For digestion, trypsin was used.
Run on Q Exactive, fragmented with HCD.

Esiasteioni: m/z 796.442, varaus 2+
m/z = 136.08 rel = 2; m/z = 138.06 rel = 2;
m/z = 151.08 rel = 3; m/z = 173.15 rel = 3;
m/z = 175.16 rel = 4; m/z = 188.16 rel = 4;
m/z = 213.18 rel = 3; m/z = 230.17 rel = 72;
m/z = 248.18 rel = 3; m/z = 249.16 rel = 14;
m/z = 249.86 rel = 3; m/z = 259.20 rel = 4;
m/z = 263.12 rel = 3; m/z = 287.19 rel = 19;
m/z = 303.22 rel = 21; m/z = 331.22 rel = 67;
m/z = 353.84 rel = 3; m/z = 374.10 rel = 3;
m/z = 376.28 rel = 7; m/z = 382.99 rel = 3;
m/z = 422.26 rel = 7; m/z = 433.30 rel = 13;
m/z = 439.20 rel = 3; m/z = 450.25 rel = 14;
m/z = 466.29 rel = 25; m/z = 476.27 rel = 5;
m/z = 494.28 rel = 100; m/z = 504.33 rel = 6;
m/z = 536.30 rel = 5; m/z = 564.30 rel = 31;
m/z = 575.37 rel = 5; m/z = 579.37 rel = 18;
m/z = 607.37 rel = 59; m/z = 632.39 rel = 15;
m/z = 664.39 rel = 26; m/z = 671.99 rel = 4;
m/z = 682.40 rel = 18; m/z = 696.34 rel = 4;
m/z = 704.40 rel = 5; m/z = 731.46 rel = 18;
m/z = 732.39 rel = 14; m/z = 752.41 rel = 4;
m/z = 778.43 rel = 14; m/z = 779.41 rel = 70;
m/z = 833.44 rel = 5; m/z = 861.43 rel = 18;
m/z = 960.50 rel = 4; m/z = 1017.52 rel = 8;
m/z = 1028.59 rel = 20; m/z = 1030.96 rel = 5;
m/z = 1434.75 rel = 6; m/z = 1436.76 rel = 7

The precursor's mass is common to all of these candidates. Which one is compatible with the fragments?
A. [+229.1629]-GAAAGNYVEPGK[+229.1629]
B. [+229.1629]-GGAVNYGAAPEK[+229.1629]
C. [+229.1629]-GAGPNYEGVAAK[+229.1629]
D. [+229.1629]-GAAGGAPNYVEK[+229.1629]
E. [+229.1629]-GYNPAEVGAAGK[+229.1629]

(E)
Matched b and y fragment ions: 3 for A, 2 for B, 2 for C, 2 for D and 14 for E.

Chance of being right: 0.90
Peaks accounted for: [(230.17, "whole tag"), (564.30, "b3"), (1028.59, "y9"), (287.19, "b1"), (861.43, "b6"), (731.46, "y6"), (632.39, "y5"), (450.25, "b2"), (732.39, "b5"), (433.30, "y2"), (1017.52, "b8"), (422.26, "a2"), (376.28, "y1"), (504.33, "y3"), (536.30, "a3"), (833.44, "a6"), (704.40, "a5"), (575.37, "y4"), (960.50, "b7"), (259.20, "a1"), (136.08, "immonium Y")]